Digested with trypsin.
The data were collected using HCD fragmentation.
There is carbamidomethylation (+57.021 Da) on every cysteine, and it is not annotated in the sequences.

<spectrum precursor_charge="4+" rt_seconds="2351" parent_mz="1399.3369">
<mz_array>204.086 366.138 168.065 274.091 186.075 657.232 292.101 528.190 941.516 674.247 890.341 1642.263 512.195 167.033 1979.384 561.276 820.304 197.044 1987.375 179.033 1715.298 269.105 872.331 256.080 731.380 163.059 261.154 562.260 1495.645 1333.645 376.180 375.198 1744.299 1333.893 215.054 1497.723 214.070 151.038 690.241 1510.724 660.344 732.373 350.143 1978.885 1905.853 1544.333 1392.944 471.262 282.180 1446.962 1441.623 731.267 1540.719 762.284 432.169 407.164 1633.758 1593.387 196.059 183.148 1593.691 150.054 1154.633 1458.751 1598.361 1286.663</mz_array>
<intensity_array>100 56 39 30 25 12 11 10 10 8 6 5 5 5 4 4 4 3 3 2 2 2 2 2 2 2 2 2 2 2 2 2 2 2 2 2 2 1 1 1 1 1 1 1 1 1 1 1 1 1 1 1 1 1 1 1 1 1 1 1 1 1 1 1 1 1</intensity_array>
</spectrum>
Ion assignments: 168.07 [ox HexNAc-2H2O]; 186.08 [ox HexNAc-H2O]; 204.09 [ox HexNAc]; 261.15 [y3]; 269.11 [b2]; 274.09 [ox NeuAc-H2O]; 282.18 [PIA internal]; 292.10 [ox NeuAc]; 366.14 [ox HexHexNAc]; 375.20 [y4]; 432.17 [b3]; 471.26 [y9++]; 512.20 [ox HexHexNAcFuc]; 528.19 [ox Hex2HexNAc]; 561.28 [y5]; 657.23 [ox HexHexNAcNeuAc]; 660.34 [y6]; 731.38 [y7]; 762.28 [b6]; 872.33 [b7-H2O]; 890.34 [b7]; 941.52 [y9]; 1154.63 [y11]; 1540.72 [Y0++]; 1642.26 [Y1++]; 1715.30 [Y1+Fuc++]; 1905.85 [Y4++]
Plausible peptides: {"MHYDQSQPPYYN(+2512.88)VTAMNVPIAVWNGGK isolated at M+1": 0.90}
Theoretical neutral mass: 5592.3152 Da
Bond coverage: 11 of 26
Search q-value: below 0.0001